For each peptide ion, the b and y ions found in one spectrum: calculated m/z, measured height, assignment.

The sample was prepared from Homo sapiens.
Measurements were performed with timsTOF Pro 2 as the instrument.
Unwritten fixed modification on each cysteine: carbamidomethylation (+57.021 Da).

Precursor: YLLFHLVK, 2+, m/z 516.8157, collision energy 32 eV
[246.181,70] y2
[277.155,86] b2
[496.324,100] y4
[537.307,68] b4
[643.393,93] y5
[674.366,62] b5
[756.477,83] y6
[787.450,54] b6
[869.561,89] y7

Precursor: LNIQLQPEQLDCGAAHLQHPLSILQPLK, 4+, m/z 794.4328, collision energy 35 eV
[228.134,38] b2
[341.218,52] b3
[357.250,25] y3
[469.277,64] b4
[504.826,55] y9^2
[573.356,48] y10^2
[582.361,69] b5
[693.927,66] y12^2
[710.420,37] b6
[762.456,55] y13^2
[798.508,26] y7
[833.494,51] y15^2
[862.004,53] y16^2
[942.020,100] y17^2
[999.533,54] y18^2
[1008.645,32] y9
[1056.075,40] y19^2
[1064.573,14] b9
[1084.039,99] b19^2
[1233.152,47] y22^2
[1297.181,36] y23^2

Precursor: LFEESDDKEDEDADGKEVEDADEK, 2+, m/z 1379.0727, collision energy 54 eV
[391.182,50] y3
[462.219,43] y4
[577.246,30] y5
[706.289,38] y6
[721.304,100] b6
[1234.543,31] y11
[1452.565,43] b12

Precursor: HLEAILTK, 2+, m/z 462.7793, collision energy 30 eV
[248.160,52] y2
[251.150,30] b2
[361.245,100] y3
[380.193,90] b3
[451.230,82] b4
[545.366,25] y5
[564.314,84] b5
[674.408,35] y6
[677.398,68] b6
[787.492,87] y7

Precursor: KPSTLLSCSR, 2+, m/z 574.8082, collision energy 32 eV
[422.182,100] y3
[509.214,90] y4
[640.403,81] b6
[727.435,79] b7
[735.382,41] y6
[836.429,61] y7
[923.461,23] y8
[1020.514,62] y9

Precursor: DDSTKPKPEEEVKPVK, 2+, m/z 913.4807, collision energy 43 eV
[231.061,51] b2
[343.234,92] y3
[419.141,45] b4
[471.329,34] y4
[547.236,36] b5
[570.397,50] y5
[644.289,55] b6
[772.384,30] b7
[828.483,31] y7
[998.479,42] b9
[1054.578,30] y9
[1127.521,50] b10
[1182.673,48] y10
[1279.726,100] y11
[1483.728,39] b13

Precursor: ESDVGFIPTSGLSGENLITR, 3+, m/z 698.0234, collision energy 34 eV
[488.199,46] b5
[616.378,60] y5
[635.267,61] b6
[672.859,100] y13^2
[729.402,42] y14^2
[745.420,72] y6
[748.351,48] b7
[802.442,45] y7
[889.474,69] y8
[1033.484,56] b10
[1059.579,32] y10
[1090.505,42] b11
[1146.611,42] y11
[1247.659,67] y12
[1344.712,32] y13

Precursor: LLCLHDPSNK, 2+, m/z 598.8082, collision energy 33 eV
[261.156,41] y2
[387.206,49] b3
[445.241,100] y4
[500.290,32] b4
[560.267,37] y5
[637.349,12] b5
[697.326,52] y6
[752.376,21] b6
[810.410,36] y7
[970.441,53] y8
[1050.504,20] b9
[1083.525,34] y9

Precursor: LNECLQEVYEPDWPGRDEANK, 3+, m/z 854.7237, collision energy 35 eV
[357.177,100] b3
[443.723,12] y8^2
[461.235,58] y4
[517.208,37] b4
[630.292,64] b5
[642.802,76] y11^2
[707.323,48] y12^2
[758.350,58] b6
[788.855,54] y13^2
[789.385,51] y7
[838.389,55] y14^2
[886.438,42] y8
[902.910,50] y15^2
[966.940,59] y16^2
[1023.482,50] y17^2
[1103.497,25] y18^2
[1168.018,57] y19^2
[1225.040,46] y20^2
[1284.597,61] y11

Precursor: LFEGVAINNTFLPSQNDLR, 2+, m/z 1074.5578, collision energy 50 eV
[261.160,46] b2
[447.224,46] b4
[517.273,80] y4
[617.329,71] b6
[730.413,100] b7
[829.416,80] y7
[942.500,45] y8
[1059.547,54] b10
[1089.569,56] y9
[1190.616,33] y10
[1418.702,43] y12
[1531.786,44] y13

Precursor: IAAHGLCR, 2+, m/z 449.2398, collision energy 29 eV
[448.234,30] y3
[450.246,32] b5
[505.255,100] y4
[642.314,45] y5
[713.351,17] y6
[784.388,20] y7

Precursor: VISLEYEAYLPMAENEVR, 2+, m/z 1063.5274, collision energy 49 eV
[300.192,63] b3
[403.230,33] y3
[517.273,42] y4
[542.318,54] b5
[646.315,27] y5
[705.382,39] b6
[717.353,28] y6
[834.424,38] b7
[848.393,33] y7
[905.461,30] b8
[945.446,100] y8
[1058.530,52] y9
[1068.525,39] b9
[1181.609,20] b10
[1221.593,67] y10
[1292.630,49] y11
[1421.673,42] y12
[1584.736,13] y13

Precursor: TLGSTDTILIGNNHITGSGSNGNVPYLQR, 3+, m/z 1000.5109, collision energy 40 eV
[676.315,75] b7
[719.370,44] b14^2
[902.483,49] b9
[946.510,88] y8
[1027.511,68] b21^2
[1049.525,100] y20^2
[1106.067,38] y21^2
[1162.578,48] b24^2
[1162.609,60] y22^2
[1364.686,81] y26^2

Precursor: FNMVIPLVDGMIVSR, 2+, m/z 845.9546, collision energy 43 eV
[262.119,82] b2
[361.219,46] y3
[393.159,100] b3
[492.228,24] b4
[605.312,40] b5
[662.365,56] y6
[702.364,38] b6
[777.392,36] y7
[876.461,26] y8
[1086.565,42] b10
[1086.598,71] y10
[1199.682,21] y11
[1298.750,14] y12